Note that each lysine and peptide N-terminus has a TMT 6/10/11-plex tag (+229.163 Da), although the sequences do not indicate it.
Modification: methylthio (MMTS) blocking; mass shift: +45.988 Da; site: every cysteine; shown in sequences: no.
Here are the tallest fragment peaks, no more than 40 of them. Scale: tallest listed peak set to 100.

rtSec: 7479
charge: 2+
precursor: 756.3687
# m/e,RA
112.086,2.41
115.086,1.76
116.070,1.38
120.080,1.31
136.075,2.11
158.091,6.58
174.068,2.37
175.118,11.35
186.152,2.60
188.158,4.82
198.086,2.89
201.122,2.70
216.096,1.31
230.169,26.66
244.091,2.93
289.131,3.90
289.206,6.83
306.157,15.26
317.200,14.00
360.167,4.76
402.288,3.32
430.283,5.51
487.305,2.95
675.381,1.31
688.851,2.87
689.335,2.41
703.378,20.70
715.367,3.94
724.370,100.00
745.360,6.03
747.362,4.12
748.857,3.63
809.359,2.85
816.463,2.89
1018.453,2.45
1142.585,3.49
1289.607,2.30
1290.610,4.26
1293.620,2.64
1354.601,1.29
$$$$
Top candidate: SLGTDLM[Oxidation]NEMR
Confidence: 99%
Alternative assignments: nothing close
Modified residues: oxidation on M7; Chemical formula: C58[13C]4H107N16[15N]O22S2; Theoretical neutral mass: 1510.7323 Da; Intensity explained: 82%; Bond coverage: 7 of 10; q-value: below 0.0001; Neutral mass: 1510.723 Da
Fragment matches:
ion	m/z
y1	175.118
y2	306.157
y6	809.359
b1	317.200
b2	430.283
b3	487.305
b5	703.378
b6	816.463
y1-17	158.091
y2-17	289.131
y6-64	745.360
y9-64	1018.453
b9-64	1142.585
a1	289.206
a2	402.288
a5	675.381
precursor-64^2	724.370
precursor-18^2	747.362
immonium R-17	112.086
whole tag	230.169

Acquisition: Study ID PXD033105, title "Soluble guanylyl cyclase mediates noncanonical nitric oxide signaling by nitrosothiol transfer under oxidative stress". Organisms in this study: Mus musculus and Rattus norvegicus. Digestion protease: trypsin. The instrument was Q Exactive HF.